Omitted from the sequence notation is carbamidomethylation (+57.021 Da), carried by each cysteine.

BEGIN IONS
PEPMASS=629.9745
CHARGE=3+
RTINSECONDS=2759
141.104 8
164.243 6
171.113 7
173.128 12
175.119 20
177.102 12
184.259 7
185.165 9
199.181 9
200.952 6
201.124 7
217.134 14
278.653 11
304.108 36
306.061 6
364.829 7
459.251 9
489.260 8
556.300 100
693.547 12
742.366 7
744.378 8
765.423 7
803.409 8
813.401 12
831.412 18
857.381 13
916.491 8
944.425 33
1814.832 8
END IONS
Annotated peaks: 175.119 (y1 +R) | 459.251 (y3 +FH) | 556.300 (y4 +P) | 278.653 (y4++) | 742.366 (y6 +AD) | 857.381 (y7 +D) | 944.425 (y8 +S) | 489.260 (b4) | 744.378 (b7 +PSA) | 831.412 (b8 +S) | 813.401 (b8-H2O) | 177.102 (a2) | 173.128 (internal SL-CO) | 201.124 (internal SL)
Sequences that fit:
- GFRQPSASLSDADPFHR - 0.99
PTMs: none
Chemical formula: C82H122N26O26
Explained intensity: 63%
Bond coverage: 9 of 16
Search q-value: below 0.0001
Measured neutral mass: 1886.902 Da

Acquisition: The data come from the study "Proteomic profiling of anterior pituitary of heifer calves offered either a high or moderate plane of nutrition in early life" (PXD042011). The sample was sourced from Bos taurus. Experimental condition: material: anterior pituitary; time: 21 weeks of age. For digestion, trypsin was used. Fragmentation: HCD; instrument: Q Exactive HF.